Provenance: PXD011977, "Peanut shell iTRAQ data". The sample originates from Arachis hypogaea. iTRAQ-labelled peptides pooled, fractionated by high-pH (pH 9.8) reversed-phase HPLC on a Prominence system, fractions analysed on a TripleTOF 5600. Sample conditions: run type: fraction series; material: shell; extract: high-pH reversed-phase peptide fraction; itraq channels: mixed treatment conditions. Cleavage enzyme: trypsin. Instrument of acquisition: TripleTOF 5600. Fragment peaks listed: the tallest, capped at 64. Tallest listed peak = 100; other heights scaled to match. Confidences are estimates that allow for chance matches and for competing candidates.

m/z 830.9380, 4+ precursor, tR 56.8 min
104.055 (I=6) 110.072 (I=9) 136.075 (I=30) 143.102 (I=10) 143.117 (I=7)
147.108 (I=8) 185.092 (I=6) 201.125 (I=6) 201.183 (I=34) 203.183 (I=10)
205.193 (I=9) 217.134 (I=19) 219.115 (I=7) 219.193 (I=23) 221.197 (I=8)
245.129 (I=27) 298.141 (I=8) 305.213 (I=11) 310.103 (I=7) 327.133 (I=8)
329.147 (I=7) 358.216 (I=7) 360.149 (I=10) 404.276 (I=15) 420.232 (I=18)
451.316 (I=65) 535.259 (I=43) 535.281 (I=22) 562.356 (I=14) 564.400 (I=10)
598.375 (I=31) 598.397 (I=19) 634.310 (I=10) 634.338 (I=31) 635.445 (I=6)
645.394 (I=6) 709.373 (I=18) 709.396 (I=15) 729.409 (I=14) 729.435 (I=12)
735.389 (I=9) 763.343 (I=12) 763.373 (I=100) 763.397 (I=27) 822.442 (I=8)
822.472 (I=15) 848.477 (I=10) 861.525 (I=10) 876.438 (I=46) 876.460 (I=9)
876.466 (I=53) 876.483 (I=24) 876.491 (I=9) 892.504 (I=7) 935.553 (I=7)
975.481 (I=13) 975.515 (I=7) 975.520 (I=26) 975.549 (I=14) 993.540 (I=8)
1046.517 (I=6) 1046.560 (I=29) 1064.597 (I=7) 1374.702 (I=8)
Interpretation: [+304.2054]-VTGM[+15.9949]LLEMDQTEVLHLLESPEALK[+304.2054]
Reliability: 90%
Calculated monoisotopic mass: 3319.7869 Da
Precursor mass error: -19.2 ppm
Intensity explained: 17%
Organism: Arachis hypogaea
Precursor neutral mass: 3319.723 Da
Annotation:
imm M 104.055
imm H 110.072
intact tag 305.213
b1 404.276
y1 451.316
b3 562.356
y2 564.400
y3 635.445
b4 709.396
b5 822.472
y5 861.525
b6 935.553
b7 1064.597
Apparently also in the isolation window: [+304.2054]-DDVELVAVNDPFISTDYMTYMFK[+304.2054] (4+, m/z 831.17): b3 634.338, b4 763.373, b5 876.460, y5 993.540, b7 1046.560, b10 1374.702